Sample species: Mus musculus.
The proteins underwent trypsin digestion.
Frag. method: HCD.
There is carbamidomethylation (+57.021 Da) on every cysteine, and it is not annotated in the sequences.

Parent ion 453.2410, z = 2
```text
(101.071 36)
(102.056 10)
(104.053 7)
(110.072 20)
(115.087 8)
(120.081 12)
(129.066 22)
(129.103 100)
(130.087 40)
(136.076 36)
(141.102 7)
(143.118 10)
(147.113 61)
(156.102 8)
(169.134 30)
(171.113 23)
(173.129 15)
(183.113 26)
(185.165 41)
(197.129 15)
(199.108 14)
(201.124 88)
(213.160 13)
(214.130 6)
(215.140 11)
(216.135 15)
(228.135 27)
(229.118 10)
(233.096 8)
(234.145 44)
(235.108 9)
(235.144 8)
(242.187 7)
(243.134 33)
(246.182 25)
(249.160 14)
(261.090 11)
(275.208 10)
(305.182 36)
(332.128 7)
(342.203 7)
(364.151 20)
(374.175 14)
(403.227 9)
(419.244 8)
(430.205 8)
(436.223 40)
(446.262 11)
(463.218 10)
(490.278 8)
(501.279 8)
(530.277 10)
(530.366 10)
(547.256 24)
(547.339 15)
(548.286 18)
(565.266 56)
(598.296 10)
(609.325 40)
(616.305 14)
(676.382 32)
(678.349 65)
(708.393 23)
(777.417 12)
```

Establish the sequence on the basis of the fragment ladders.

With a charge of 2+, the precursor at m/z 453.2410 amounts to 904.467 Da as a neutral molecule.

y ions read from the C-terminal end; the starting point is water plus a proton (19.018):
y1 147.113: +128.095 = K
y2 234.145: +87.032 = S
y3 305.182: +71.037 = A
y4 436.223: +131.041 = M
y5 565.266: +129.043 = E
y6 678.349: +113.083 = L/I
y7 777.417: +99.068 = V
Taking the last y ion from MH+ leaves 128.06 = a mass that would fit Q, or A + G

Reading from the N-terminal end, the b series starts at a proton (1.007):
b? 129.066: +128.059 = a mass that would fit Q, or A + G
b? 228.135: +99.069 = V

That gives {128.059}VLEMASK; these steps do not settle the rest. Each L may be isoleucine.

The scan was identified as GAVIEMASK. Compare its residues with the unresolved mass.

128.059: GA, 128.059 by calculation
Its calculated mass is 904.469 Da, and the precursor gives 904.467.

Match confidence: 0.99
Fragment matches: 147.113 y1 +K; 234.145 y2 +S; 305.182 y3 +A; 436.223 y4 +M; 565.266 y5 +E; 678.349 y6 +I; 777.417 y7 +V; 129.066 b2 +GA; 228.135 b3 +V; 129.103 y1-H2O; 130.087 y1-NH3; 216.135 y2-H2O; 547.256 y5-H2O; 101.071 a2; 332.128 int(EMA); 342.203 int(VIE); 374.175 int(IEM); 102.056 Imm-E; 104.053 Imm-M